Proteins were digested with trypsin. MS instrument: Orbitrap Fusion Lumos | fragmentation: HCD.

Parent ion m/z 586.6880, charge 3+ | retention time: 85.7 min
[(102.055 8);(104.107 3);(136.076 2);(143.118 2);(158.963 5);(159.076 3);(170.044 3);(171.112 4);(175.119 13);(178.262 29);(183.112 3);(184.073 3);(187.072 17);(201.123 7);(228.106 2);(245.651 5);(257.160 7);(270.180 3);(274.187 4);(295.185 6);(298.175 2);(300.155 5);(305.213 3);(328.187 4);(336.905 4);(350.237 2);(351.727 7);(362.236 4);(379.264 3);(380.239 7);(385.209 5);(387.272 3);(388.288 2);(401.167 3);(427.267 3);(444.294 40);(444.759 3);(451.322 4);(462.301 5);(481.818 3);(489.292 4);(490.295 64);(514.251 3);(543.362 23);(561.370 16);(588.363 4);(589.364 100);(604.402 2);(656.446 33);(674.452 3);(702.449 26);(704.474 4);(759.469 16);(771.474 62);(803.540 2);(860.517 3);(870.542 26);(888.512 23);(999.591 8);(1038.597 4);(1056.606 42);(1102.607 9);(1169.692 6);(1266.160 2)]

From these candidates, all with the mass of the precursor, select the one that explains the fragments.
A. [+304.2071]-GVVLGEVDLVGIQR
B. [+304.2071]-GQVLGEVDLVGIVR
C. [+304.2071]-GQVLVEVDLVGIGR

Answer: B, [+304.2071]-GQVLGEVDLVGIVR.

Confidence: very high, 99%
Matched peaks: E immonium (102.06), int(LG-CO) (143.12), int(GE-CO) (159.08), int(LG) (171.11), y1 (175.12), int(GE) (187.07), y2-NH3 (257.16), int(VLG) (270.18), y2 (274.19), int(LGE) (300.16), tag ion (305.21), int(VDL) (328.19), b1 (362.24), int(DLVG) (385.21), y3 (387.27), int(GEVD) (401.17), y4-NH3 (427.27), y4 (444.29), a2 (462.30), b2 (490.30), y5 (543.36), a3 (561.37), b3 (589.36), y6 (656.45), a4 (674.45), b4 (702.45), b5 (759.47), y7 (771.47), a6 (860.52), y8 (870.54), b6 (888.51), y9 (999.59), y10-H2O (1038.60), y10 (1056.61), b8 (1102.61), y11 (1169.69)